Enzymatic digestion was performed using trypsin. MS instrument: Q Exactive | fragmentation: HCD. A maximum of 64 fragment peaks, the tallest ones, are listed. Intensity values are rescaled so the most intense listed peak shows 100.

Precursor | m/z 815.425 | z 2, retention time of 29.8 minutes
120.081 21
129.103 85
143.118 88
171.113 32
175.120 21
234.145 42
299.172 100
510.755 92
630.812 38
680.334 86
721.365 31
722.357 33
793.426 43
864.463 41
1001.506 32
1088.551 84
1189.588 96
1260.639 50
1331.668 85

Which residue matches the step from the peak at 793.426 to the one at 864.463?
Measured gap 71.037 versus residue mass 71.037: a match to alanine (A).

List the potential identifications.
- GIQAATSHALGQNFSK [0.99]

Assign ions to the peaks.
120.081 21 imm. F
129.103 85 y1-18
143.118 88 a2
171.113 32 b2
175.120 21 ?
234.145 42 y2
299.172 100 b3
510.755 92 ?
630.812 38 y12^2
680.334 86 y6
721.365 31 y14-18^2
722.357 33 ?
793.426 43 y7
864.463 41 y8
1001.506 32 y9
1088.551 84 y10
1189.588 96 y11
1260.639 50 y12
1331.668 85 y13

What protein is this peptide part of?
proline--tRNA ligase (proS, Q54Q07), residues 267 to 282.

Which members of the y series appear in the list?
y2, y6, y7, y8, y9, y10, y11, y12 and y13.